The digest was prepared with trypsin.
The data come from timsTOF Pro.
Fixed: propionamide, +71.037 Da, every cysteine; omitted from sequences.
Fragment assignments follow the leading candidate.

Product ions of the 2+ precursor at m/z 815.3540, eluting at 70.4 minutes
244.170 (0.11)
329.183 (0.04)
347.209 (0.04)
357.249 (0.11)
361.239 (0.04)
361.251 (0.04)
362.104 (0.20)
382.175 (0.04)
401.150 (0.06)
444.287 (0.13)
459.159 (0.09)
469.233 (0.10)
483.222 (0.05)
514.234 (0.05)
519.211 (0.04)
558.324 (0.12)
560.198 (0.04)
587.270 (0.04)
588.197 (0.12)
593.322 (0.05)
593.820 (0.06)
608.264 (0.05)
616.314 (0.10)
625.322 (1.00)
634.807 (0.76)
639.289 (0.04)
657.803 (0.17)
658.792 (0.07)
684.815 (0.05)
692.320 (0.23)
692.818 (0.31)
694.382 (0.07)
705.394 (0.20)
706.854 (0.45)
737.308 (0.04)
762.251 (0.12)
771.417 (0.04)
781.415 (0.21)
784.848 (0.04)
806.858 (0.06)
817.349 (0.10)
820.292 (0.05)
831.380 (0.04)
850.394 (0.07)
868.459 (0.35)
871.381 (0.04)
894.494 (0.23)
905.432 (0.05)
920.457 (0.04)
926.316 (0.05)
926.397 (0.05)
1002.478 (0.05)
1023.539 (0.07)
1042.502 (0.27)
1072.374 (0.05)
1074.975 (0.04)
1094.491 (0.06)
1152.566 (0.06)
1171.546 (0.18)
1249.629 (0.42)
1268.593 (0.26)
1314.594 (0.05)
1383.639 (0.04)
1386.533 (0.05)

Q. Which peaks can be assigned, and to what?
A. y2 = 244.170, y3 = 357.249, b3 = 362.104, internal PEC = 401.150, y4 = 444.287, b4 = 459.159, y5 = 558.324, b5 = 588.197, y10++ = 634.807, y11++ = 692.320, y11++ 13C = 692.818, y6 = 705.394, b6 = 762.251, y7 = 868.459, y8 = 1042.502, b8 = 1072.374, y9 = 1171.546, y10 = 1268.593, y11 = 1383.639, b11 = 1386.533

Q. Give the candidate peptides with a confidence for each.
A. MDDPECYFNSLPK, 99%
Probably mixed in: AFYPEEISSM(ox)VLTK, charge 2, m/z 815.91; its peaks: b3 = 382.175, y6 = 694.382, y7 = 781.415, b7 = 850.394, y8 = 894.494, y9 = 1023.539, y11 = 1249.629